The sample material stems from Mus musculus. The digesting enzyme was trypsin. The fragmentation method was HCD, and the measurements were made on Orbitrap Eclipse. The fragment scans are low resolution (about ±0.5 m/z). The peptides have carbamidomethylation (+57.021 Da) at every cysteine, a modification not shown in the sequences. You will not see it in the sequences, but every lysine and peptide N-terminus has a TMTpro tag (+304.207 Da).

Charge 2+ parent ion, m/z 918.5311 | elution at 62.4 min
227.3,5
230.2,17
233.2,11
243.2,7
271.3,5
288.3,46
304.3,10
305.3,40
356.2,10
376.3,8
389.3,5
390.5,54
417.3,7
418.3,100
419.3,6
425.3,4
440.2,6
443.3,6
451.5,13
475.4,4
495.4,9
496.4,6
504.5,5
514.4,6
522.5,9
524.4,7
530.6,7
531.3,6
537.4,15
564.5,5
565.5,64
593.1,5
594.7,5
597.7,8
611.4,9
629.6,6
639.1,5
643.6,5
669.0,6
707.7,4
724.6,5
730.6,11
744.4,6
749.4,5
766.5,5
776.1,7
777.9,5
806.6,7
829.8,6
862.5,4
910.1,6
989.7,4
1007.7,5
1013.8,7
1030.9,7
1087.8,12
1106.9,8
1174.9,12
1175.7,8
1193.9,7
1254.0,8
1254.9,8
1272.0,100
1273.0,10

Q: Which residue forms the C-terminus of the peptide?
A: Arginine (R).

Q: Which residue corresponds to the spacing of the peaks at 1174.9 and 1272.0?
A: The distance between the peaks is 97.1, which fits the residue mass of proline (P), 97.1.

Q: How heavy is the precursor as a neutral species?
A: It is 1835.048 Da, since (m/z − 1.00728) × 2 gives that value.

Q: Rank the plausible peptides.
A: IFPSGNSVSILELR
Estimated probability: 0.99
Other possibilities: none found

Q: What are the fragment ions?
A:
271.3: y2-NH3
288.3: y2
390.5: a1
417.3: y3
418.3: b1
419.3: b1 M+1
530.6: y4
537.4: a2
565.5: b2
643.6: y5
730.6: y6
806.6: b5
829.8: y7
989.7: b7-H2O
1007.7: b7
1013.8: y9-NH3
1030.9: y9
1087.8: y10
1106.9: b8
1174.9: y11
1193.9: b9
1254.0: y12-H2O
1254.9: y12-NH3
1272.0: y12
1273.0: y12 M+1

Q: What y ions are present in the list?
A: y2, y3, y4, y5, y6, y7, y9, y10, y11 and y12.